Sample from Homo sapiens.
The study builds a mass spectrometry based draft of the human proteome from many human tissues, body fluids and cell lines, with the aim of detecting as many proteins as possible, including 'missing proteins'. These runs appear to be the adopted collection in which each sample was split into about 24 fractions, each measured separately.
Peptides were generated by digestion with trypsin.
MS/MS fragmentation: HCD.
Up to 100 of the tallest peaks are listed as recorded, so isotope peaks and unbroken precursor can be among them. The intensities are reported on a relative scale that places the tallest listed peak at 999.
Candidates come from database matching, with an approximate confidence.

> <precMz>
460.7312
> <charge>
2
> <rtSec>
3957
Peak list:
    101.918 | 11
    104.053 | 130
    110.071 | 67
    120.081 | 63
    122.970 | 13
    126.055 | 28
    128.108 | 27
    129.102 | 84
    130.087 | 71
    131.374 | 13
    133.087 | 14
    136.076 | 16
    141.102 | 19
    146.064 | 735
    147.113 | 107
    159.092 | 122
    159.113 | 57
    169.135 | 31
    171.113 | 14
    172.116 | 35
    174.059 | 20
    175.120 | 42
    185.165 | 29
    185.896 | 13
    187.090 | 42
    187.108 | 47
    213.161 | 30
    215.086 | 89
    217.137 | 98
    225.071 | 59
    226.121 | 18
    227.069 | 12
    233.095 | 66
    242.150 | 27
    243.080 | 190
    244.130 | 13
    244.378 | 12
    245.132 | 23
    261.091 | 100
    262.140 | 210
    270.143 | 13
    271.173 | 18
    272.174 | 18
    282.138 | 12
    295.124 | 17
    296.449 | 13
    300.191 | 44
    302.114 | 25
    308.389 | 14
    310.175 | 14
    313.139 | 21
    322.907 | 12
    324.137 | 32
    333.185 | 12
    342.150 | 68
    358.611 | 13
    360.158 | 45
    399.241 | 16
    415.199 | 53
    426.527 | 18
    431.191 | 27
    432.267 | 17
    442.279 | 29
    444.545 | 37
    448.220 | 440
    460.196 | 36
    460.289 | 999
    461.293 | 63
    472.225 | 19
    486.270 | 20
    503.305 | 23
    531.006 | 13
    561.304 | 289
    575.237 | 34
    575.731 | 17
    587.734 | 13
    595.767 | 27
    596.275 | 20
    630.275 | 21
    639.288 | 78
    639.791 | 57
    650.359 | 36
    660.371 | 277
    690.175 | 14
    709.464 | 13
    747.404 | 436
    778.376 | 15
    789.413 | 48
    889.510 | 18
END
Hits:
1. (+42.01)-MSVIWDK, 0.99
Modifications: acetylation on the N-terminus; Molecular formula: C42H65N9O12S; Monoisotopic mass: 919.4473 Da; Error: +0.6 ppm; Share of listed intensity explained: 59%; Cleavages seen: 6 of 6; Neutral mass: 919.448 Da
Peaks accounted for:
| m/z | ion |
|---|---|
| 104.053 | imm. M |
| 129.102 | y1-H2O |
| 130.087 | y1-NH3 |
| 146.064 | a1 |
| 147.113 | y1 |
| 159.092 | imm. W |
| 159.113 | internal-SV-CO |
| 174.059 | b1 |
| 185.165 | internal-VI-CO |
| 187.108 | internal-SV |
| 213.161 | internal-VI |
| 233.095 | a2 |
| 243.080 | b2-H2O |
| 244.130 | y2-H2O |
| 261.091 | b2 |
| 262.140 | y2 |
| 300.191 | internal-SVI |
| 302.114 | internal-WD |
| 342.150 | b3-H2O |
| 360.158 | b3 |
| 399.241 | internal-VIW |
| 415.199 | internal-IWD |
| 431.191 | y3-NH3 |
| 448.220 | y3 |
| 486.270 | internal-SVIW |
| 561.304 | y4 |
| 660.371 | y5 |
| 747.404 | y6 |